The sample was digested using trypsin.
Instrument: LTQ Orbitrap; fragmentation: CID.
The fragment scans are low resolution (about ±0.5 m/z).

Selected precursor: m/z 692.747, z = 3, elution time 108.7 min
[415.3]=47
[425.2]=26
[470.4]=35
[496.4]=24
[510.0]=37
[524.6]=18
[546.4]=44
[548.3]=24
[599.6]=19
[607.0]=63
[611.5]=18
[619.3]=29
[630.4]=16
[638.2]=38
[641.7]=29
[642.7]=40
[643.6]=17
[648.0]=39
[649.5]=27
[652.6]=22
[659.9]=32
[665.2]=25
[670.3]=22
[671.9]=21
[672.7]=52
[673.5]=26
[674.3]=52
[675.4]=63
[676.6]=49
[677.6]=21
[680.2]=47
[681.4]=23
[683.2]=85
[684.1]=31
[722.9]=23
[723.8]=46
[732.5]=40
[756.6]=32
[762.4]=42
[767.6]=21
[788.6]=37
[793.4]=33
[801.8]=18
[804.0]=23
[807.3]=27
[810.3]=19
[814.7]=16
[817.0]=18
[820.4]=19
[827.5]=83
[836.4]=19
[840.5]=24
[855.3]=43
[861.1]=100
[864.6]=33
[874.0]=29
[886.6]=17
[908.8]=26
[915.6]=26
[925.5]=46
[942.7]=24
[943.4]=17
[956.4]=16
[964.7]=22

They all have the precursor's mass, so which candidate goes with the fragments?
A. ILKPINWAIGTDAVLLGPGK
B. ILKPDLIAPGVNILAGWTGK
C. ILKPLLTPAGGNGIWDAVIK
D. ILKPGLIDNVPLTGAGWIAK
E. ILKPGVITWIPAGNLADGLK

Candidate B.

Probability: 0.99
Peak assignments: 548.3 y5, 619.3 y6, 732.5 y7, 607.0 y12^2+, 642.7 y13^2+, 925.5 y18^2+, 864.6 b8, 510.0 b10^2+, 886.6 b17^2+, 793.4 b7 or b16^2+